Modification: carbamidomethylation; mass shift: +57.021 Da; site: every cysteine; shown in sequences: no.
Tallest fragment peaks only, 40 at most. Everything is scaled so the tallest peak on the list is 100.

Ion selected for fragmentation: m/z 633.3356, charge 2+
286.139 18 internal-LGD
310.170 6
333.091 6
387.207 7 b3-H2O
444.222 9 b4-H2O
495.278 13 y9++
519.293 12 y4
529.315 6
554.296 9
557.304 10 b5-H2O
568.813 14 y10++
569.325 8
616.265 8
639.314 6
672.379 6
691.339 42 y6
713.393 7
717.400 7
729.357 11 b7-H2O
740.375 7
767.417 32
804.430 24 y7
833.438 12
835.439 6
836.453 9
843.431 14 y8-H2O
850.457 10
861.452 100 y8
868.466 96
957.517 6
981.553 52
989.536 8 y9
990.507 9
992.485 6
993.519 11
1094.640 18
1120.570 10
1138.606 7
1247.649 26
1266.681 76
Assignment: EFKGLGDCLVK (0.90)
Chemical formula: C56H92N14O17S
Calculated mass: 1264.6486 Da
Mass error: +6.4 ppm
Bond coverage: 6 of 10
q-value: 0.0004
Species: Mus musculus
Precursor neutral mass: 1264.657 Da

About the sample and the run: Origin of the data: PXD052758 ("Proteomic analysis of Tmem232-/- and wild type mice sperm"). The sample under study is from Mus musculus. Sample details: material: sperm from caudal epididymis; time: 8 weeks old; multiplexed genotypes: Tmem232 knockout and wild type. Protease: trypsin. Spectra from timsTOF Pro. The peak lists were processed by MaxQuant, which moves fragments of known charge to their 1+ m/z.